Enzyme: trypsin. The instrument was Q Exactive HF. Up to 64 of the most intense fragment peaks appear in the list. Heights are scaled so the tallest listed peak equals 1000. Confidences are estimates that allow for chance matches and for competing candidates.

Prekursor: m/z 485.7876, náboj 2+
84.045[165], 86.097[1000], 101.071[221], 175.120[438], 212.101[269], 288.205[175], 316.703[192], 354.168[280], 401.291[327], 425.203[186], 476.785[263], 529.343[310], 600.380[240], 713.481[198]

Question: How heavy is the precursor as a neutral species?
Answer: In daltons, 969.561, from (m/z − 1.00728) × 2.

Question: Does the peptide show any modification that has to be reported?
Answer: None to report.

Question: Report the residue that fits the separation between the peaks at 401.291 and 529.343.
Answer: Difference 128.052, in line with glutamine (Q) (residue mass 128.059).

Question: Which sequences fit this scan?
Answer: QELAQLLR
Probability correct: 0.99

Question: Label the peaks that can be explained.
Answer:
- 175.120: y1
- 288.205: y2
- 401.291: y3
- 529.343: y4
- 600.380: y5
- 713.481: y6
- 354.168: b3-NH3
- 425.203: b4-NH3
- 101.071: a1
- 476.785: prec-H2O++
- 84.045: immonium E-H2O
- 86.097: immonium L/I

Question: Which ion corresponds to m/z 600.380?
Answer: The peak at m/z 600.380 belongs to y5, i.e. the last 5 residues (AQLLR), charge 1+.

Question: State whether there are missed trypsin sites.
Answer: There are none.

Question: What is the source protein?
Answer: cysteine desulfurase (SP_1094, A0A0H2UPX6), residues 39 to 46.

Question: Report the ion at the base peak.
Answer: The ion at m/z 86.097 is immonium L/I, corresponding to the immonium ion of leucine or isoleucine.